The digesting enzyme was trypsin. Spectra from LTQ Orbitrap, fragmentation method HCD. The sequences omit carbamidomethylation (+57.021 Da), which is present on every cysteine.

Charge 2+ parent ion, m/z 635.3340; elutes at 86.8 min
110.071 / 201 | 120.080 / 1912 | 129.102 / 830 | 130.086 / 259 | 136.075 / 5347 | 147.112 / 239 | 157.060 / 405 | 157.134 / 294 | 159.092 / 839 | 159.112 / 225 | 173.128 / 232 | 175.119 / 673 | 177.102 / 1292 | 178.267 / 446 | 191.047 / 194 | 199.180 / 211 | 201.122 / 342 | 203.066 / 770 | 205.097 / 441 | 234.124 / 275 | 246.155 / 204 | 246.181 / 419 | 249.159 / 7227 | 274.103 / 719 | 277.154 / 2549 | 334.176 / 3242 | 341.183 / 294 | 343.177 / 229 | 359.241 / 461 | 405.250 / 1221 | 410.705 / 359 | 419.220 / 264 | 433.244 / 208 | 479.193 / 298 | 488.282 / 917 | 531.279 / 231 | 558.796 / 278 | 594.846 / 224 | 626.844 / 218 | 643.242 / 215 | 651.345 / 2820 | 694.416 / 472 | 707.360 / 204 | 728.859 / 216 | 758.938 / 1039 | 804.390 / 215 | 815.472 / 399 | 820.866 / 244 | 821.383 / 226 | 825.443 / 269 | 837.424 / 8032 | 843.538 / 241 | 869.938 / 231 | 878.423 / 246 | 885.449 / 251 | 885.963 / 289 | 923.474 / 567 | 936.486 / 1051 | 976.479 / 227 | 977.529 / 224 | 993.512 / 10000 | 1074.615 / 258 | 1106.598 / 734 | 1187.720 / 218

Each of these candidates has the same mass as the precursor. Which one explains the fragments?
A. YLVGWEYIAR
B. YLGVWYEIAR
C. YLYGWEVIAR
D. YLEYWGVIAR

Answer: B (YLGVWYEIAR). Looking at matched b and y ions, we get 10 for A, 13 for B, 6 for C and 6 for D.

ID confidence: 99%
Interpreted peaks: 136.075 = Y immonium; 159.092 = W immonium; 175.119 = y1; 246.155 = y2; 249.159 = a2; 277.154 = b2; 334.176 = b3; 343.177 = internal GVW; 359.241 = y3; 405.250 = a4; 410.705 = y6-NH3^2; 419.220 = y6^2; 433.244 = b4; 479.193 = internal WYE; 488.282 = y4; 651.345 = y5; 837.424 = y6; 936.486 = y7; 976.479 = y8-NH3; 993.512 = y8; 1106.598 = y9